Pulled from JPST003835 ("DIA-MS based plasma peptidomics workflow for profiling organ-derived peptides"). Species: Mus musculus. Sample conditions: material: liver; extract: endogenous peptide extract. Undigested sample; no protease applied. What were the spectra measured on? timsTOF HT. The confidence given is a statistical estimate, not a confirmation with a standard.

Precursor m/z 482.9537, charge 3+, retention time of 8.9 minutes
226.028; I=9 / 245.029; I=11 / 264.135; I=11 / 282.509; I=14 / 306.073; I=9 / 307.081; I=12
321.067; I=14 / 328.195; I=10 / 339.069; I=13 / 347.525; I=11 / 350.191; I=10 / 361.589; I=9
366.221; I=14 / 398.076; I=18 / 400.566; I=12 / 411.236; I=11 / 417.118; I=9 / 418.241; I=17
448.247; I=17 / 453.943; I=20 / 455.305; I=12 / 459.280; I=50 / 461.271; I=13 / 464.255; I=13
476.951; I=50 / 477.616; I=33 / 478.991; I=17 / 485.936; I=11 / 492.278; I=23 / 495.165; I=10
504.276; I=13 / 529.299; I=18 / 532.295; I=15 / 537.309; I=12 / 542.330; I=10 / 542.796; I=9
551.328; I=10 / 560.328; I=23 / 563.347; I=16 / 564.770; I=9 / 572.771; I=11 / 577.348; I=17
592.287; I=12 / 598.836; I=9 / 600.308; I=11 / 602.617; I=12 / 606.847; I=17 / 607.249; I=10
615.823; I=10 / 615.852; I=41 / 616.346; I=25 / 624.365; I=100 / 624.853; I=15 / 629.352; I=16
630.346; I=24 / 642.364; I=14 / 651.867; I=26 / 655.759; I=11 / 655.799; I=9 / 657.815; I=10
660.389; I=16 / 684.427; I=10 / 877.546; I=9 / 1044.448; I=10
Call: AKQIEEARKVFK
Confidence in the match: 0.90
Modified residues: none | Elemental formula: C65H111N19O18 | Calculated monoisotopic mass: 1445.8354 Da | Cleavages seen: 6 of 11 | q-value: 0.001 | Source protein: Glutathione S-transferase A2 (Gsta2, P10648) | Location: 210-221 | Organism: Mus musculus | Order not fixed by the main ion series: I4-E5, A7-V10, F11-K12
Ions assigned:
624.37: y10^2
459.28: y11^3
476.95: parent-H2O^3
615.85: y10-NH3^2
560.33: y9^2
577.35: b10^2
642.36: b11-NH3^2
551.33: y9-H2O^2
328.20: b3
350.19: b6^2
877.55: y7